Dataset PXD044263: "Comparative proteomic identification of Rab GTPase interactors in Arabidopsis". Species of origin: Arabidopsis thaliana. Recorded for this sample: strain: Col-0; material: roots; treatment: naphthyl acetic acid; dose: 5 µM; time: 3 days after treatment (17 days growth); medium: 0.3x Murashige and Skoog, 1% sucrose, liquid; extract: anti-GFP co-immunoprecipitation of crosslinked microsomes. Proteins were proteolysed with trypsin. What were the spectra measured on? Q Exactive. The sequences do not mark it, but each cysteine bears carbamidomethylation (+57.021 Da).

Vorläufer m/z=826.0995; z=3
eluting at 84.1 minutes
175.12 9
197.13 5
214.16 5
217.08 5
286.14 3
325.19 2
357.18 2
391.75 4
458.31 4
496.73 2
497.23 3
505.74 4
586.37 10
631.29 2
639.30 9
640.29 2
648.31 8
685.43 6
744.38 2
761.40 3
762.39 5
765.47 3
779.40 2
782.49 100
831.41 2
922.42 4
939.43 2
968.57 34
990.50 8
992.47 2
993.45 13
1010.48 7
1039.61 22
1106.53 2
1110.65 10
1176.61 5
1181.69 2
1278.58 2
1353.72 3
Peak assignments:
y1 175.12
y4 458.31
y5 586.37
y6 685.43
y7 782.49
y7^2+ 391.75
y8 968.57
y9 1039.61
y10 1110.65
y11 1181.69
y13 1353.72
b7 779.40
b8 939.43
b9 1010.48
b9^2+ 505.74
b12^2+ 648.31
y7-17 765.47
b7-18 761.40
b8-17 922.42
b9-18 992.47
b9-17 993.45
b9-18^2+ 496.73
b9-17^2+ 497.23
b10-17 1106.53
b12-17 1278.58
b12-18^2+ 639.30
a2 214.16
internal PV 197.13
internal LGD 286.14
internal PVQ 325.19
internal ALGD 357.18
Putative peptide: QIEGHTICALGDAAAWPVQGLIR (99%)
Mods: only the fixed ones | Monoisotopic mass: 2475.2693 Da | Share of listed intensity explained: 91% | Bond coverage: 13 of 22 | From protein: NADH dehydrogenase [ubiquinone] flavoprotein 1, mitochondrial (At5g08530, Q9FNN5) | Protein positions: 441-463 | Protein's organism: Arabidopsis thaliana | Observed mass: 2475.277 Da